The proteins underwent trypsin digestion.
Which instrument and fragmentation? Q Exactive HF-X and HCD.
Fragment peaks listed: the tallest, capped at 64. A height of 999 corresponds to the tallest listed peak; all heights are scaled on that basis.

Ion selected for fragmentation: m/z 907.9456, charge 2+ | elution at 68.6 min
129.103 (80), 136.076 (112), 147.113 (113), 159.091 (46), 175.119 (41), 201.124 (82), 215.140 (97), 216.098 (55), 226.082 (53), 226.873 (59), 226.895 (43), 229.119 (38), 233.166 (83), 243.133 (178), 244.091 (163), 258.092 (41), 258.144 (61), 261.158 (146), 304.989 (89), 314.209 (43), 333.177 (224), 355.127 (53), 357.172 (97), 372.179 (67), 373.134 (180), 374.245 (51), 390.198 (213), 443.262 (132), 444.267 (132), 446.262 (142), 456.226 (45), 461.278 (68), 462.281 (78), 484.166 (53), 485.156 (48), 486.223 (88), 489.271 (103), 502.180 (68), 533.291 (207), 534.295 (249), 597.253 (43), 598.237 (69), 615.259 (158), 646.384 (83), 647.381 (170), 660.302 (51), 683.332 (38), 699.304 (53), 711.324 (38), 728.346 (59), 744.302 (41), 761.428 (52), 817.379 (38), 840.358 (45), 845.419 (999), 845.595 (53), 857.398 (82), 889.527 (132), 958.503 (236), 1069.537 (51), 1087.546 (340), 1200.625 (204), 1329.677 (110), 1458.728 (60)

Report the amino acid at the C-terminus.
The residue is lysine (K).

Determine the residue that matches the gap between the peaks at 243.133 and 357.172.
The spacing comes out at 114.039. That corresponds to asparagine (N), residue mass 114.043.

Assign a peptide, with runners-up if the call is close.
IENEEIEIPC[Carbamidomethyl]VVGGEK (0.99)

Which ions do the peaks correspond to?
y1 (147.113), y3 (333.177), y4 (390.198), y5 (489.271), y8 (845.419), y9 (958.503), y10 (1087.546), y11 (1200.625), y12 (1329.677), y13 (1458.728), b2 (243.133), b3 (357.172), b4 (486.223), b5 (615.259), b6 (728.346), b7 (857.398), y1-H2O (129.103), y2-H2O (258.144), y10-H2O (1069.537), b5-H2O (597.253), b5-NH3 (598.237), b6-NH3 (711.324), b7-NH3 (840.358), a2 (215.140), int EN-CO (216.098), int EN-H2O (226.082), int EN (244.091), int PC[Carbamidomethyl] (258.092), int ENE-H2O (355.127), int EEI (372.179), int ENE (373.134), int PC[Carbamidomethyl]VV (456.226), int ENEE (502.180)

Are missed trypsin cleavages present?
The peptide contains none.

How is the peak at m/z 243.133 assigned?
The peak at m/z 243.133 is b2: the first 2 residues (IE), charge 1+.

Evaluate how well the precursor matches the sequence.
Theoretical m/z = 907.9457, thus error = -0.1 ppm.

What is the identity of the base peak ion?
m/z 845.419: y8, the last 8 residues (PCVVGGEK), charge 1+.